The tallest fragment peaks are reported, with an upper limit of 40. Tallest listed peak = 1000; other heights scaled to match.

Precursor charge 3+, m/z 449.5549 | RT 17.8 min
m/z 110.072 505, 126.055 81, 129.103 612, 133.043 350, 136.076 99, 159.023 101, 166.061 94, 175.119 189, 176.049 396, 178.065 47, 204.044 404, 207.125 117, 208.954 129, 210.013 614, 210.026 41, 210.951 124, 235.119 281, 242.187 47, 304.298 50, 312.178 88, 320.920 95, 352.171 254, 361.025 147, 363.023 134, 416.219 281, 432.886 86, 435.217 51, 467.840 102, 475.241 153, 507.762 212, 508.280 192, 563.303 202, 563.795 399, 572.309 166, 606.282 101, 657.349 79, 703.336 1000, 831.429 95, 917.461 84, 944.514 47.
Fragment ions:
ion	m/z
y1	175.12
y2	312.18
y3	475.24
y4	606.28
y5	703.34
y5^2	352.17
y6	831.43
y6^2	416.22
y7	944.51
y8^2	508.28
y9^2	572.31
b1	204.04
y9-17^2	563.80
a1	176.05
int(LK)	242.19
immonium H	110.07
immonium C(cam)	133.04
immonium Y	136.08
Likeliest peptide: [Carbamyl]-C[Carbamidomethyl]QALKPMYHR
Chance of being right: 99%
Modified residues: carbamylation on the N-terminus and carbamidomethylation on C1
Monoisotopic mass: 1345.6383 Da
Organism: Homo sapiens
Precursor neutral mass: 1345.643 Da
Order not fixed by the main ion series: none

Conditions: Species sampled: Homo sapiens. Sample conditions: strain: U2OS; material: cells; method: Q Exactive HF; fraction: F6. Digested with trypsin. Fragmentation mode: HCD.